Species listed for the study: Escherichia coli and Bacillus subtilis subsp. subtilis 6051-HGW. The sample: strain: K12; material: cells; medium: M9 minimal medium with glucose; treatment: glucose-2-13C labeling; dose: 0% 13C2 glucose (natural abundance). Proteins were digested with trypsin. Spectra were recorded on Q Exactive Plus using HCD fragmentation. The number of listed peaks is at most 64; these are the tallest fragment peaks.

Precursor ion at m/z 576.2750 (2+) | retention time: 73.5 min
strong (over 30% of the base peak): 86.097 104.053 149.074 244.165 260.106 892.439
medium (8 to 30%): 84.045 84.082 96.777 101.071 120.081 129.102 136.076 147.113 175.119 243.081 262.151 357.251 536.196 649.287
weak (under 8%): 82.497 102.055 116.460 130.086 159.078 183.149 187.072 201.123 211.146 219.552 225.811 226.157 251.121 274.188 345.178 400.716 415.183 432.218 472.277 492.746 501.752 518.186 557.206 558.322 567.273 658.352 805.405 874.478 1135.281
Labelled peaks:
immonium Q-NH3	84.045
immonium K-NH3	84.082
immonium L/I	86.097
immonium Q	101.071
immonium M	104.053
immonium F	120.081
y1-H2O+	129.102
y1-NH3+	130.086
y1+	147.113
internal-DA-CO	159.078
internal-IP-CO	183.149
internal-DA	187.072
internal-IP	211.146
y2-H2O+	226.157
b2-NH3+	243.081
y2+	244.165
b2+	260.106
y3+	357.251
internal-DADI	415.183
y4+	472.277
y9-H2O++	501.752
precursor-H2O++	567.273
y7+	805.405
y8+	892.439
Assignment: MQSFDADIPK, probability 0.99
Modified residues: none; Monoisotopic mass: 1150.5329 Da; Bond coverage: 6 of 9; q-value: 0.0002; Protein: 3-dehydroquinate dehydratase (aroD, Q8X5X7); Position in protein: 161-170; Species: Escherichia coli